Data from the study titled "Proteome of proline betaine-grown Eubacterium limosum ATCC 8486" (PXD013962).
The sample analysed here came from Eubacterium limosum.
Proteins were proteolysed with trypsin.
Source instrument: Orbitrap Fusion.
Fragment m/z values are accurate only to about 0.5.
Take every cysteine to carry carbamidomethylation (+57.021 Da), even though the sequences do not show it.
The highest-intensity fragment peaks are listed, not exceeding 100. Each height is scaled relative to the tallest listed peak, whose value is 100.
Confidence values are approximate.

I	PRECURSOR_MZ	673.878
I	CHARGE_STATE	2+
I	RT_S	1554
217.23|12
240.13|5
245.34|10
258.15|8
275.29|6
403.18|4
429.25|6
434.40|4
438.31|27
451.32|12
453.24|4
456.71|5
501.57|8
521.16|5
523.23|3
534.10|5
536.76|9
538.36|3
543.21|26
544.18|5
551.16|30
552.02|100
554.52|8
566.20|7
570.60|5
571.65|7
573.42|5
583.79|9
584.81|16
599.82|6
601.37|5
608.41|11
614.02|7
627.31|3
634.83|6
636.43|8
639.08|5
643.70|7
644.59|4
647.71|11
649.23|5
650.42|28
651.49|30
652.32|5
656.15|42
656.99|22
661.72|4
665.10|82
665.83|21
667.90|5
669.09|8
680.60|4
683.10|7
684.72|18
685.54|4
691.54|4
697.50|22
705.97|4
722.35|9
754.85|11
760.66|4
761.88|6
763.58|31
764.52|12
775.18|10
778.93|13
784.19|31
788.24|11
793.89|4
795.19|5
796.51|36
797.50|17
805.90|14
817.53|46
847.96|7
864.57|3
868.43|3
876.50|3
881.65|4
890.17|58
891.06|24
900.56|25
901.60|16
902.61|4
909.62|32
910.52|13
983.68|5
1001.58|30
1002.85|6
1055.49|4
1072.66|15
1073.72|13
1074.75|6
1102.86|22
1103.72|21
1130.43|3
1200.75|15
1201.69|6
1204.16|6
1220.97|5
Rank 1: MLTTHLVLYQK - high
Molecular formula: C62H103N15O16S
Calculated mass: 1345.7428 Da
Explained intensity: 43%
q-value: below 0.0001
Source protein: Carbon monoxide dehydrogenase (B2M23_08405, A0AAC9W347)
Organism: Eubacterium limosum
Precursor neutral mass: 1345.741 Da
Order not shown by the fragments: none
Peak identities: y2 = 275.29, y3 = 438.31, y5 = 650.42, y6 = 763.58, y7 = 900.56, y8 = 1001.58, y9 2+ = 552.02, y10 2+ = 608.41, b2 = 245.34, b6 = 697.50, b7 = 796.51, b8 = 909.62, b9 = 1072.66, b10 = 1200.75, y2-NH3 = 258.15, y8-H2O = 983.68, b4-H2O = 429.25, a2 = 217.23, parent-H2O 2+ = 665.10, y6 isotope = 764.52, b7 isotope = 797.50, y7 isotope = 901.60, b8 isotope = 910.52, b9 isotope = 1073.72, b10 isotope = 1201.69